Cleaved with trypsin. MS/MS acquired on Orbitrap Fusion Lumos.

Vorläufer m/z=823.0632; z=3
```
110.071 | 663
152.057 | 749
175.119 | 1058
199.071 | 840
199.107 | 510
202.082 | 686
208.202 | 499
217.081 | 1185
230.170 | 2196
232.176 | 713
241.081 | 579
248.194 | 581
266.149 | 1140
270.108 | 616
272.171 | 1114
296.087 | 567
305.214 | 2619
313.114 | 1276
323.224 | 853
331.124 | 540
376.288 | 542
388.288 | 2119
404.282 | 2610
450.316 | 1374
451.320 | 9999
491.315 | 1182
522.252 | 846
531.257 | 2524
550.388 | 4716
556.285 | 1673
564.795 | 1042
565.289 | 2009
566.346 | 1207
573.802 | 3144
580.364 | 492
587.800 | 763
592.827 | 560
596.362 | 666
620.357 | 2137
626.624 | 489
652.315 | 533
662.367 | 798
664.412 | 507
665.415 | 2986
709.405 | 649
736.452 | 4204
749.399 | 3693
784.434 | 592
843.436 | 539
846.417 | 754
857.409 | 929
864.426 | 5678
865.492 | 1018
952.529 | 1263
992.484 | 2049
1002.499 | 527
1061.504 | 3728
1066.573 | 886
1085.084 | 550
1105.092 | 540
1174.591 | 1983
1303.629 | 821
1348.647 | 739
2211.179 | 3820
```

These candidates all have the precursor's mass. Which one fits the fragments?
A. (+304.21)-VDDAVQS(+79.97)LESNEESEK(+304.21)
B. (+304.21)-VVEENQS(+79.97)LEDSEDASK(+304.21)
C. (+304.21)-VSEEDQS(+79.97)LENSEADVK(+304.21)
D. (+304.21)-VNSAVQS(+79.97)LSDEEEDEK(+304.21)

Option C: (+304.21)-VSEEDQS(+79.97)LENSEADVK(+304.21).

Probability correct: 99%
Interpreted peaks: y1 at 451.320 | b5 at 864.426 | y2 at 550.388 | y4 at 736.452 | b7-H3PO4 at 1061.504 | b4 at 749.399 | y3 at 665.415 | cleaved tag at 305.214 | b1 at 404.282 | b3 at 620.357 | b6 at 992.484 | b8-H3PO4 at 1174.591 | internal-ENS-H2O at 313.114 | y6 at 952.529 | internal-SE at 217.081 | b2 at 491.315 | y5 at 865.492 | y7 at 1066.573 | internal-SE-H2O at 199.071 | b9-H3PO4 at 1303.629 | b5-H2O at 846.417 | internal-NS at 202.082 | a1 at 376.288 | internal-ENS at 331.124